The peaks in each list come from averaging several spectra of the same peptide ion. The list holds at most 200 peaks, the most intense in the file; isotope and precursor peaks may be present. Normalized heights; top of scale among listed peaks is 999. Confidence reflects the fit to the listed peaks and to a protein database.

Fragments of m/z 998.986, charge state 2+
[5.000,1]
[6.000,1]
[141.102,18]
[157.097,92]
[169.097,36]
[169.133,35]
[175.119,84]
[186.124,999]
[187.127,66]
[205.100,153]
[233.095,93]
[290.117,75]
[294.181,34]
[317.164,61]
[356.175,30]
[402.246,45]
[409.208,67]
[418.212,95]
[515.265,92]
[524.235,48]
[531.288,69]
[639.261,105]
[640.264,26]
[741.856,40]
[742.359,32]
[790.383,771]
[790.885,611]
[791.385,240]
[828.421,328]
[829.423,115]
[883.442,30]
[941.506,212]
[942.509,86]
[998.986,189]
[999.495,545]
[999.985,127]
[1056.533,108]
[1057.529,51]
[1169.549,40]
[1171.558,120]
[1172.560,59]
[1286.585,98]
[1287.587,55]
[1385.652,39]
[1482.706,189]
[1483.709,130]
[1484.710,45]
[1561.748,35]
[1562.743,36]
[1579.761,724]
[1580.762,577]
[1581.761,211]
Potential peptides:
1. TMGKPPVDDDIPAEEQVR, probability 99%
Modifications: none
Molecular formula: C84H137N23O31S
Theoretical neutral mass: 1995.9572 Da
Species: Escherichia coli
Order not shown by the fragments: T1-M2, P12-E14, Q16-V17
Peaks accounted for: 141.102 PA-CO internal, 169.097 PA internal, 175.119 y1, 186.124 GK internal, 187.127 GK internal iso1, 205.100 a2, 233.095 b2, 290.117 b3, 294.181 PPV internal, 317.164 MGK internal, 402.246 y3, 409.208 PPVD internal, 418.212 b4, 515.265 b5, 524.235 PPVDD internal, 531.288 y4, 639.261 PPVDDD internal, 640.264 PPVDDD internal iso1, 741.856 y13^2+, 742.359 y13^2+ iso1, 790.383 y14^2+, 790.885 y14^2+ iso1, 791.385 y14^2+ iso2, 828.421 y7, 829.423 y7 iso1, 941.506 y8, 942.509 y8 iso1, 998.986 p^2+, 1056.533 y9, 1057.529 y9 iso1, 1169.549 b11, 1171.558 y10, 1172.560 y10 iso1, 1286.585 y11, 1287.587 y11 iso1, 1385.652 y12, 1482.706 y13, 1483.709 y13 iso1, 1484.710 y13 iso2, 1561.748 y14-H2O, 1562.743 y14-NH3, 1579.761 y14, 1580.762 y14 iso1, 1581.761 y14 iso2

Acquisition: Origin (species): Escherichia coli. Fragmented using HCD.